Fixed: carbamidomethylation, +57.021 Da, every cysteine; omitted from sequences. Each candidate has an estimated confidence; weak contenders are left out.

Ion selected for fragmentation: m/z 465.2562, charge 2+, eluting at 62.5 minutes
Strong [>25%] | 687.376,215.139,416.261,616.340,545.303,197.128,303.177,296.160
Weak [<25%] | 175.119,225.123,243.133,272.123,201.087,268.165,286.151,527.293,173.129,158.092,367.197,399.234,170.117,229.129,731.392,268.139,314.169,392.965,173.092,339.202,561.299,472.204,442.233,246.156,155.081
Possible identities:
- DGVIELQR | 0.90
PTMs: none | Matched intensity: 37% | Measured neutral mass: 928.498 Da | Stretches of unproven order: D1-V3
Ion assignments: 158.09 [y1-NH3]; 175.12 [y1]; 272.12 [b3]; 286.15 [y2-NH3]; 303.18 [y2]; 367.20 [b4-H2O]; 399.23 [y3-NH3]; 416.26 [y3]; 527.29 [y4-H2O]; 545.30 [y4]

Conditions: Digest: trypsin. Measurements were performed with Q Exactive as the instrument.